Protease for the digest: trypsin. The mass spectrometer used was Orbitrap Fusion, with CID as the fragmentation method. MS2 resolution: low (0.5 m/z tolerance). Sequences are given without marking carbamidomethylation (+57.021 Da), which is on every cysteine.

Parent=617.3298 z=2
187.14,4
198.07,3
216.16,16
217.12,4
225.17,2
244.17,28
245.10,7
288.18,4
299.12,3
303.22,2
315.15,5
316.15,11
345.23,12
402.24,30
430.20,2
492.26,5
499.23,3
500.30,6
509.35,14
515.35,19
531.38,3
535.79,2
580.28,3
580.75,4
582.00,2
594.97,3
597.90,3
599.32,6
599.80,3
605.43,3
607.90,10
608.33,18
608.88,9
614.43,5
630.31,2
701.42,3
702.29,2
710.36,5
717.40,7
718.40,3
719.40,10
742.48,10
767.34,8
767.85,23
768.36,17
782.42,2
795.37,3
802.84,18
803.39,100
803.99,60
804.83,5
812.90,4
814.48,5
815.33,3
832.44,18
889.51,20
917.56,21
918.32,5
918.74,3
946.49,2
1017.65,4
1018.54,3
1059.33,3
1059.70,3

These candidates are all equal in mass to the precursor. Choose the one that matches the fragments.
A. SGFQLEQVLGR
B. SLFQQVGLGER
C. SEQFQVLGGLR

C fits best. Count of matched b and y ions: 5 for A, 4 for B and 15 for C.

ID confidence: 99%
Assignments:
b2	217.12
y2	288.18
y3 or b3	345.23
y4	402.24
b4	492.26
y9++	509.35
y5	515.35
precursor-H2O++	608.33
y6	614.43
b6-H2O	701.42
b6	719.40
y7	742.48
b7-H2O	814.48
b7	832.44
y8 or b8	889.51
b9	946.49
y9	1017.65
y9 13C	1018.54
b10	1059.70